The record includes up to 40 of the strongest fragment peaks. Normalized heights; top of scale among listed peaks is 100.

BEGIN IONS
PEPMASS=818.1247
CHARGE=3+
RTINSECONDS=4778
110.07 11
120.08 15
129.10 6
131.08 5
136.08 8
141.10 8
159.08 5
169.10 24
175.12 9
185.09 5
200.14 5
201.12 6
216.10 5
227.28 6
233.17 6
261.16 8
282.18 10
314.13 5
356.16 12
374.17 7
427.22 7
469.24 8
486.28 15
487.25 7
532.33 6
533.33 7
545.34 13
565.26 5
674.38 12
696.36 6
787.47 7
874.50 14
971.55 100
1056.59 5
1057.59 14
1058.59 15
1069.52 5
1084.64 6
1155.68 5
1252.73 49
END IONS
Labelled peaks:
y1: 175.12
y5: 545.34
y6: 674.38
y7: 787.47
y8: 874.50
y9: 971.55
y9++: 486.28
y10: 1084.64
y11: 1155.68
y12: 1252.73
b2: 159.08
b5: 374.17
b6: 487.25
b5-H2O: 356.16
b6-H2O: 469.24
b12-H2O: 1069.52
a2: 131.08
internal PA-CO: 141.10
internal PA: 169.10
internal PS: 185.09
internal LS: 201.12
internal ASG: 216.10
internal ALP: 282.18
internal PDT: 314.13
internal LPDT: 427.22
ID: SASGALPDTLSSLPALPSLEGLTVR [fairly high, 90%]
Modifications: none
Calculated mass: 2451.3221 Da
Precursor mass error: +12.3 ppm
Cleavages seen: 12 of 24
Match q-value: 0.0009
Neutral mass: 2451.352 Da
Stretches of unproven order: S1-A2, S3-A5, P7-L13, G21-V24

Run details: The digestion used trypsin. Acquired with HCD fragmentation.